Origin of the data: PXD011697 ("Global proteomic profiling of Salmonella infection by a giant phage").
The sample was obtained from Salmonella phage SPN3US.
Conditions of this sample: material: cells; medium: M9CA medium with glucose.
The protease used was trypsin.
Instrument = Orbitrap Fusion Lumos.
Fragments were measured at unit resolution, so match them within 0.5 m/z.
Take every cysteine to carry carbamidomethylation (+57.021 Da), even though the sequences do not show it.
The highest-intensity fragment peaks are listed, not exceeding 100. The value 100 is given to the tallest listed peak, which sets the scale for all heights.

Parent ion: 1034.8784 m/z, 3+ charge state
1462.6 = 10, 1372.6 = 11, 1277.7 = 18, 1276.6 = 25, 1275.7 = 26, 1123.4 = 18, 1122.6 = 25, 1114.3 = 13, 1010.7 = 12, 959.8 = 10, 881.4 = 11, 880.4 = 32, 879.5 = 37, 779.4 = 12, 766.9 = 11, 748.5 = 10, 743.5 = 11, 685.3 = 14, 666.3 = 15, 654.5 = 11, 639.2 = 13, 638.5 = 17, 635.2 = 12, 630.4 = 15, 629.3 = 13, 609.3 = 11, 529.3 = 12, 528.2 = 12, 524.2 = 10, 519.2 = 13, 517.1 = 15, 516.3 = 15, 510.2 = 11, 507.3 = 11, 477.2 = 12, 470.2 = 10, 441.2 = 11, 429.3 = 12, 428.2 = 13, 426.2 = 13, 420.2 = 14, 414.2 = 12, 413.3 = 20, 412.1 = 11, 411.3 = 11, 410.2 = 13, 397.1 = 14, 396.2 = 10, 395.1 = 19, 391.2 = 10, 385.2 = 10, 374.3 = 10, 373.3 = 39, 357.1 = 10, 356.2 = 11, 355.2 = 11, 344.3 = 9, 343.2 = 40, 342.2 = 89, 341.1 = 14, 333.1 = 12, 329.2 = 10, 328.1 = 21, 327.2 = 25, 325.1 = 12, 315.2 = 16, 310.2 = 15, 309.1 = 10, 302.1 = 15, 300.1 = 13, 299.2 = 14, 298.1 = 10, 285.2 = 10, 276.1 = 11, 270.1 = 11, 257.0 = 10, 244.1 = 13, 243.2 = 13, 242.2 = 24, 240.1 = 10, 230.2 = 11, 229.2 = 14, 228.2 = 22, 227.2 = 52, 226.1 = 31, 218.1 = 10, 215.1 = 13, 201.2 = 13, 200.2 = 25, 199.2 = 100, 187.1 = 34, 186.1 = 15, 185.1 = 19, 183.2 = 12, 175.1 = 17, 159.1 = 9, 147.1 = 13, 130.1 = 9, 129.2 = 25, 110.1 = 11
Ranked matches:
- IIDVSGCDPQTTLLEGKPLADHLLE(+14.02)PTR: low
Measured neutral mass: 3101.613 Da
Interpreted peaks: a2 at 199.2; b3 at 342.2; b2 at 227.2; y3 at 373.3; y7 at 879.5; y3 2+ at 187.1; y11 at 1275.7; y11 13C at 1276.6; a4 at 413.3; y11 2+ at 638.5; y1 at 175.1; y5 2+ at 315.2; y4 at 516.3; y5 at 629.3; b19-H2O 2+ at 1010.7; y3-NH3 at 356.2; y3-H2O at 355.2; imm(H) at 110.1; y2 at 276.1; b4 at 441.2; y3 13C at 374.3; b14-H2O 2+ or y20 3+ at 748.5